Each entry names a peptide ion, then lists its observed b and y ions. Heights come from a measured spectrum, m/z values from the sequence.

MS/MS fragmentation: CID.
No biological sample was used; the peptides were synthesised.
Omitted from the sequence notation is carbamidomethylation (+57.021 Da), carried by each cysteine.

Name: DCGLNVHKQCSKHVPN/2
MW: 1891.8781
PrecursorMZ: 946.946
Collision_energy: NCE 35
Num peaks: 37
276.065 1 b2
329.182 1 y3
333.086 1 b3
446.170 1 b4
466.241 1 y4
526.751 1 b9++
549.280 1 y9++
560.213 1 b5
594.336 1 y5
617.809 1 y10++
650.282 1 b11++
659.282 3 b6
667.343 1 y11++
681.368 1 y6
714.330 1 b12++
724.365 1 y12++
780.907 1 y13++
782.859 2 b13++
796.341 3 b7
809.418 4 y14++
832.393 100 b14++
841.398 1 y7
880.920 10 b15++
889.433 17 y15++
924.436 6 b8
969.457 1 y8
1052.494 1 b9
1097.552 2 y9
1212.525 1 b10
1234.611 3 y10
1299.557 1 b11
1333.679 1 y11
1427.652 5 b12
1447.722 1 y12
1564.711 1 b13
1663.779 4 b14
1777.859 1 y15

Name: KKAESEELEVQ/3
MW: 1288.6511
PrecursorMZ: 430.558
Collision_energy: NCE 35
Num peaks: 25
129.102 2 b2++
147.076 46 y1
164.621 1 b3++
229.142 5 b4++
246.145 26 y2
257.197 1 b2
272.658 1 b5++
328.234 1 b3
337.179 1 b6++
375.187 1 y3
401.701 2 b7++
457.277 2 b4
488.271 1 y4
544.309 2 b5
572.298 100 b10++
581.285 10 y10++
617.314 1 y5
673.352 2 b6
746.357 1 y6
802.394 1 b7
833.389 1 y7
915.478 1 b8
962.431 1 y8
1044.521 2 b9
1143.589 1 b10

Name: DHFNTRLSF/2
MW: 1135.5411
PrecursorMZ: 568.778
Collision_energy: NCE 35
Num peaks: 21
166.086 1 y1
253.093 67 b2
253.118 67 y2
308.130 1 b5++
366.202 2 y3
369.201 1 y6++
386.180 10 b6++
400.162 31 b3
442.722 21 b7++
442.735 21 y7++
486.238 58 b8++
511.264 60 y8++
514.204 7 b4
522.303 7 y4
615.252 2 b5
623.351 14 y5
737.394 53 y6
771.353 6 b6
884.437 100 b7
884.462 100 y7
971.469 3 b8

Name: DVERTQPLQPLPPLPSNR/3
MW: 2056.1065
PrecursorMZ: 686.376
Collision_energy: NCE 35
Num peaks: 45
215.103 1 b2
237.127 1 y4++
250.627 1 b4++
289.162 1 y2
301.151 1 b5++
342.195 1 y6++
344.145 1 b3
365.180 1 b6++
376.194 1 y3
390.722 63 y7++
413.706 2 b7++
447.264 1 y8++
470.248 5 b8++
473.247 9 y4
495.790 22 y9++
500.246 1 b4
534.278 40 b9++
559.819 5 y10++
582.804 11 b10++
586.331 3 y5
601.294 2 b5
616.362 2 y11++
639.346 100 b11++
664.888 16 y12++
683.383 1 y6
729.353 12 b6
736.399 1 b13++
779.441 1 y14++
780.436 79 y7
792.941 8 b14++
826.405 1 b7
841.467 1 b15++
857.492 1 y15++
893.520 1 y8
922.013 1 y16++
939.489 6 b8
942.005 1 b17++
971.547 1 y17++
990.573 26 y9
1067.548 24 b9
1118.632 2 y10
1164.601 1 b10
1231.716 1 y11
1277.685 18 b11
1584.874 1 b14

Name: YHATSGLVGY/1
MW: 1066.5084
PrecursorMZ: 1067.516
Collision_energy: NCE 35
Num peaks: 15
301.130 1 b2
338.171 1 y3
372.167 3 b3
451.255 1 y4
473.214 2 b4
508.277 1 y5
560.246 2 b5
595.309 1 y6
617.268 4 b6
696.356 3 y7
730.352 37 b7
767.393 6 y8
829.420 100 b8
886.442 27 b9
904.452 3 y9

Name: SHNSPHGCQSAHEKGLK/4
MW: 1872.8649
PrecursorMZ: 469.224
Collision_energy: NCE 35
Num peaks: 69
147.113 2 y1
149.109 1 y4+++
159.113 1 y3++
170.074 1 b3++
192.123 1 y5+++
213.590 1 b4++
220.766 1 b6+++
223.160 1 y4++
225.098 48 b2
239.774 1 b7+++
260.197 1 y2
261.489 1 y7+++
262.117 1 b5++
290.500 1 y8+++
293.117 1 b8+++
317.218 20 y3
330.646 20 b6++
333.186 1 y9+++
335.803 2 b9+++
339.141 6 b3
356.211 8 y6++
359.157 13 b7++
364.814 5 b10+++
386.529 1 y10+++
388.493 1 b11+++
391.730 3 y7++
405.536 2 y11+++
426.173 10 b4
434.179 13 b12+++
435.246 6 y8++
439.172 5 b8++
445.313 23 y4
451.223 20 y12+++
483.574 15 y13+++
499.275 3 y9++
503.201 5 b9++
512.584 10 y14+++
519.892 17 b14+++
523.226 4 b5
538.899 35 b15+++
546.717 12 b10++
550.599 82 y15+++
574.356 13 y5
576.594 100 b16+++
579.290 5 y10++
582.236 48 b11++
596.285 4 y16+++
607.801 46 y11++
650.765 5 b12++
660.285 3 b6
676.330 5 y12++
711.415 7 y6
717.306 1 b7
724.857 8 y13++
768.373 1 y14++
779.334 2 b14++
782.452 1 y7
807.845 1 b15++
825.394 1 y15++
864.387 1 b16++
869.484 1 y8
877.337 1 b8
997.543 1 y9
1005.396 1 b9
1092.428 1 b10
1157.573 1 y10
1163.465 1 b11
1214.595 1 y11
1300.524 1 b12

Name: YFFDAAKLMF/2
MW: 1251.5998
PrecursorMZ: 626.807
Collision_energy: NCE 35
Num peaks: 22
297.127 18 y2
305.175 1 y5++
311.139 38 b2
398.207 10 y7++
410.211 12 y3
422.205 1 b7++
458.207 11 b3
471.741 10 y8++
478.747 21 b8++
538.306 31 y4
544.268 77 b9++
573.234 19 b4
609.343 70 y5
644.271 11 b5
680.380 22 y6
715.309 28 b6
795.407 29 y7
843.404 15 b7
942.475 100 y8
956.488 53 b8
1087.528 90 b9
1089.544 4 y9